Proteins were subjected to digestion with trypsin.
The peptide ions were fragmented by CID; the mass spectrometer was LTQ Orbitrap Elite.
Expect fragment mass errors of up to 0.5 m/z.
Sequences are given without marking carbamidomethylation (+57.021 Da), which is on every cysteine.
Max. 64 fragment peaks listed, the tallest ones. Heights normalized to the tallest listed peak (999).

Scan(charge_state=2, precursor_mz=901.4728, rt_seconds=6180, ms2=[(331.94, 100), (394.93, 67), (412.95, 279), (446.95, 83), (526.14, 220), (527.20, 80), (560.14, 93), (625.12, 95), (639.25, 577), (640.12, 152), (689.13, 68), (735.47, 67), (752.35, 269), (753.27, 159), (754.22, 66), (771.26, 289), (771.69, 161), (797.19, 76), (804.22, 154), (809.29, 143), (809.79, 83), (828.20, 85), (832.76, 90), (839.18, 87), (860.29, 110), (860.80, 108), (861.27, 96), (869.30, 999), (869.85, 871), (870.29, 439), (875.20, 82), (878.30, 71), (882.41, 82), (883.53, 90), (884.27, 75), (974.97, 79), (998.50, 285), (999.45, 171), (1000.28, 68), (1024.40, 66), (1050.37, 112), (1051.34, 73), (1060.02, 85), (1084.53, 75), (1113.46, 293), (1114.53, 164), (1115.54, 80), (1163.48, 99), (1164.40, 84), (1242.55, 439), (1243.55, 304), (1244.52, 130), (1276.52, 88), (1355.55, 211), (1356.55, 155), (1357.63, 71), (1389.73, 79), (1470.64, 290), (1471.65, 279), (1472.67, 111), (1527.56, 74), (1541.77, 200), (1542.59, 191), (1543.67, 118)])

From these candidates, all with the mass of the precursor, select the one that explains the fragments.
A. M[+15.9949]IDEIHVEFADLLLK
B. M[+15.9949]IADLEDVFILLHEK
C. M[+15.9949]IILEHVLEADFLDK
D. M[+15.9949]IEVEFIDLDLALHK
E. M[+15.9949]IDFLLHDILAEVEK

B: M[+15.9949]IADLEDVFILLHEK. Matched ions (b and y): 5 for A, 22 for B, 4 for C, 5 for D and 6 for E.

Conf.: confident, 99%
Annotation:
y3: 412.95
y4: 526.14
y5: 639.25
y6: 752.35
y8: 998.50
y9: 1113.46
y10: 1242.55
y11: 1355.55
y12: 1470.64
y13: 1541.77
y13^2: 771.26
b3: 331.94
b4: 446.95
b5: 560.14
b6: 689.13
b7: 804.22
b9: 1050.37
b10: 1163.48
b11: 1276.52
b12: 1389.73
y3-H2O: 394.93
y7-NH3: 882.41
y4+i: 527.20
y5+i: 640.12
y6+i: 753.27
y8+i: 999.45
b9+i: 1051.34
y9+i: 1114.53
b10+i: 1164.40
y10+i: 1243.55
y11+i: 1356.55
y12+i: 1471.65
y13+i: 1542.59